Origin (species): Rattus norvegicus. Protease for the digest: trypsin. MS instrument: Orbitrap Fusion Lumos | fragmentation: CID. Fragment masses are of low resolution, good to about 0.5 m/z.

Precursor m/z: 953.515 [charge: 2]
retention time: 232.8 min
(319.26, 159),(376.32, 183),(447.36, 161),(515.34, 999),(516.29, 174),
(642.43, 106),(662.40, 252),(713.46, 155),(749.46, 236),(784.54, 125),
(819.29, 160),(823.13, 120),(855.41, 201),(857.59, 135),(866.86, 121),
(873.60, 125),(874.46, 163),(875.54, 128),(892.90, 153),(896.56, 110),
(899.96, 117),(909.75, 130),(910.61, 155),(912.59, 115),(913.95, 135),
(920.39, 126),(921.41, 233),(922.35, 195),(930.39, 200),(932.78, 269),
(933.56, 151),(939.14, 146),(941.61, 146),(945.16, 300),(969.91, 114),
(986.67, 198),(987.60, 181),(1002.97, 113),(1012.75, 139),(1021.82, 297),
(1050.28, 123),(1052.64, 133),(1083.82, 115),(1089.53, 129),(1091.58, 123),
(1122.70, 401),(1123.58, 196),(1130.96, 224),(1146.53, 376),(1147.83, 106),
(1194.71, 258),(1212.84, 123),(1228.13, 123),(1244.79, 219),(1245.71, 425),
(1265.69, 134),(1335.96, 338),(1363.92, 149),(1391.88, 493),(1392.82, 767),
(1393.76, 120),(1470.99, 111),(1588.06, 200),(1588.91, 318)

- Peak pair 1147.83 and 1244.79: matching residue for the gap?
  gap=96.96; residue=proline (P); residue mass=97.05

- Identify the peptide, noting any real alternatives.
  - (tmt)-GLDFPNLPYLIDGSR (almost certain)

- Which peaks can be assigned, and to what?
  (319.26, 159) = y3,(376.32, 183) = ?,(447.36, 161) = ?,(515.34, 999) = b3,(516.29, 174) = b3 iso1,
(642.43, 106) = y6-H2O,(662.40, 252) = b4,(713.46, 155) = ?,(749.46, 236) = ?,(784.54, 125) = ?,
(819.29, 160) = ?,(823.13, 120) = ?,(855.41, 201) = ?,(857.59, 135) = ?,(866.86, 121) = ?,
(873.60, 125) = b6,(874.46, 163) = ?,(875.54, 128) = ?,(892.90, 153) = ?,(896.56, 110) = ?,
(899.96, 117) = ?,(909.75, 130) = ?,(910.61, 155) = ?,(912.59, 115) = ?,(913.95, 135) = ?,
(920.39, 126) = y8,(921.41, 233) = ?,(922.35, 195) = ?,(930.39, 200) = ?,(932.78, 269) = ?,
(933.56, 151) = ?,(939.14, 146) = ?,(941.61, 146) = ?,(945.16, 300) = ?,(969.91, 114) = ?,
(986.67, 198) = b7,(987.60, 181) = ?,(1002.97, 113) = ?,(1012.75, 139) = ?,(1021.82, 297) = ?,
(1050.28, 123) = ?,(1052.64, 133) = ?,(1083.82, 115) = b8,(1089.53, 129) = ?,(1091.58, 123) = ?,
(1122.70, 401) = ?,(1123.58, 196) = ?,(1130.96, 224) = ?,(1146.53, 376) = ?,(1147.83, 106) = y10,
(1194.71, 258) = ?,(1212.84, 123) = ?,(1228.13, 123) = ?,(1244.79, 219) = y11,(1245.71, 425) = ?,
(1265.69, 134) = ?,(1335.96, 338) = ?,(1363.92, 149) = ?,(1391.88, 493) = y12,(1392.82, 767) = ?,
(1393.76, 120) = ?,(1470.99, 111) = ?,(1588.06, 200) = b12,(1588.91, 318) = ?

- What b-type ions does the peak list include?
  b3, b4, b6, b7, b8 and b12.

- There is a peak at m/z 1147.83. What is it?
  m/z 1147.83 is assigned as y10, that is, the last 10 residues (NLPYLIDGSR), charge 1+.

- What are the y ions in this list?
  y3, y8, y10, y11 and y12.